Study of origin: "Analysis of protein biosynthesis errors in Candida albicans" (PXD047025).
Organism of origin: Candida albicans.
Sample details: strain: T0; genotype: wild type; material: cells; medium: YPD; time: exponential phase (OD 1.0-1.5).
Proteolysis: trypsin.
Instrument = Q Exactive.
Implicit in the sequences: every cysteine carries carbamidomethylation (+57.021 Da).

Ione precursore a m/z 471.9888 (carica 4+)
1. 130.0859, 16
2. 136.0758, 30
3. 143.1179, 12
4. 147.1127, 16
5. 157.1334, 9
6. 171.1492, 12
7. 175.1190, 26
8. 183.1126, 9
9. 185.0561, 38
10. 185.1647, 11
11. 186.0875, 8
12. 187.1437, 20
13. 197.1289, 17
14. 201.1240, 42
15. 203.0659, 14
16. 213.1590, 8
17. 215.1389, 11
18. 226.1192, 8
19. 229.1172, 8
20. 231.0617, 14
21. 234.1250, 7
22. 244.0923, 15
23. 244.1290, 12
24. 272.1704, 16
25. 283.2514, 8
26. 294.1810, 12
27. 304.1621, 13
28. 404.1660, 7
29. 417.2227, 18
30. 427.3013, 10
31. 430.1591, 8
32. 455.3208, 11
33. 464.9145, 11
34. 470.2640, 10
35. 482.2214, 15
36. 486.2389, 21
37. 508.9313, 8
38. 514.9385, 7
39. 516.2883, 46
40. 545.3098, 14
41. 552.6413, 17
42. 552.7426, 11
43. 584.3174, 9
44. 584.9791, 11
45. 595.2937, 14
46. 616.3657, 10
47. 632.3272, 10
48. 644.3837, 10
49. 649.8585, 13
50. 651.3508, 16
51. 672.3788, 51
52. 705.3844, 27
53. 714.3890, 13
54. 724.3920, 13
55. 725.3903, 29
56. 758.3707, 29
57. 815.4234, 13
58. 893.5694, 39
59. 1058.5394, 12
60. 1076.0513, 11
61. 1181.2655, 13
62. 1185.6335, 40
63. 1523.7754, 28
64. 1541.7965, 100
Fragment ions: 147.1127: y1; 294.1810: y2; 651.3508: y5; 1185.6335: y9; 649.8585: y10²⁺; 1541.7965: y12; 231.0617: b2; 130.0859: y1-NH3; 584.3174: y9-H2O²⁺; 1523.7754: y12-H2O; 203.0659: a2; 470.2640: internal LDQI; 136.0758: Y immonium
Peptide matches:
- DDLDQIKDKYNDKFK	firm
Modified residues: none
Calculated monoisotopic mass: 1883.9265 Da
Precursor error: -0.2 ppm
Cleavages seen: 7 of 14
Source protein: pyridoxal 5'-phosphate synthase (PDX3, A0A1D8PSU2)
Location: 199-213
Species: Candida albicans